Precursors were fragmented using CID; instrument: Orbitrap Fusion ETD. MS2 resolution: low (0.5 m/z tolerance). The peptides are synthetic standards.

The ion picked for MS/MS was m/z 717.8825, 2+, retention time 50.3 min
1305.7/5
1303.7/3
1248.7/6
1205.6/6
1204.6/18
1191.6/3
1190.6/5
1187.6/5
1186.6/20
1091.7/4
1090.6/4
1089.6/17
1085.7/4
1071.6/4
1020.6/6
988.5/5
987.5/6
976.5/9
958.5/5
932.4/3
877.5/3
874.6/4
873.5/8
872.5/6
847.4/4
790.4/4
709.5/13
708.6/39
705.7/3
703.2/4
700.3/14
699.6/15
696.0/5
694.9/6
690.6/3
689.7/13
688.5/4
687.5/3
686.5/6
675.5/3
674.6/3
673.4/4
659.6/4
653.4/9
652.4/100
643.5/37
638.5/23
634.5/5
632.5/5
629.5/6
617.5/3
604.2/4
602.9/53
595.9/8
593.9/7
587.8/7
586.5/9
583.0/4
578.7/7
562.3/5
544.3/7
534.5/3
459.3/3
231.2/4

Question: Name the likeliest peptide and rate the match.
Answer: ETLAFREELDVL 0.95

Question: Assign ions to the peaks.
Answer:
459.3 y4
544.3 b5-H2O
562.3 b5
602.9 y10^2+ or b10^2+
643.5 b11-H2O^2+
652.4 b11^2+
708.6 parent-H2O^2+
847.4 b7
873.5 y7
874.6 y7 isotope
958.5 b8-H2O
976.5 b8
1020.6 y8
1071.6 b9-H2O
1089.6 b9
1090.6 b9 isotope
1186.6 b10-H2O
1204.6 b10 or y10
1303.7 b11
1305.7 y11

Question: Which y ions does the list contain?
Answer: y4, y7, y8 and y11.

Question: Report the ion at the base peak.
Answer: The peak at m/z 652.4 belongs to b11^2+, i.e. the first 11 residues (ETLAFREELDV), charge 2+.

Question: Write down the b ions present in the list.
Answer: b5, b7, b8, b9 and b11.

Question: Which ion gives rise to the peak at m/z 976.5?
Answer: The signal at m/z 976.5 is annotated b8: the first 8 residues (ETLAFREE), charge 1+.